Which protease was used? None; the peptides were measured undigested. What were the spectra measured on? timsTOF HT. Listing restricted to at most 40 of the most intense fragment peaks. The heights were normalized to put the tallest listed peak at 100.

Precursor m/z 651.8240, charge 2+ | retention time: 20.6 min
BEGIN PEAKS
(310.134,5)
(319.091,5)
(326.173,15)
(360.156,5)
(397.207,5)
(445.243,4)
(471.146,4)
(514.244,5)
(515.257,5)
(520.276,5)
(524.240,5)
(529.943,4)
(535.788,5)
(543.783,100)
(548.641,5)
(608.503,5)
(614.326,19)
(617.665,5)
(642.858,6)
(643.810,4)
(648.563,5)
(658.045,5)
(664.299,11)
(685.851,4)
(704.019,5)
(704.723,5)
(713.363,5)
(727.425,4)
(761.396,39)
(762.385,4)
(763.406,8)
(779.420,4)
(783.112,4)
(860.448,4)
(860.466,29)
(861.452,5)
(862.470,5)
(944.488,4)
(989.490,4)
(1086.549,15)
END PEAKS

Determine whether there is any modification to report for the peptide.
No, there is none to report.

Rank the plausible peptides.
SEPEVFVRPQD, probability 0.99

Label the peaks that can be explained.
ion	m/z
internal-PEV	326.173
y4	515.257
b5-H2O	524.240
y9^2+	543.783
y5	614.326
y6	761.396
y7	860.466
b8	944.488
y8	989.490
y9	1086.549

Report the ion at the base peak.
The signal at m/z 543.783 is annotated y9^2+: the last 9 residues (PEVFVRPQD), charge 2+.

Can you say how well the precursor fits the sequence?
By calculation the m/z is 651.8199, which means an error of +6.3 ppm.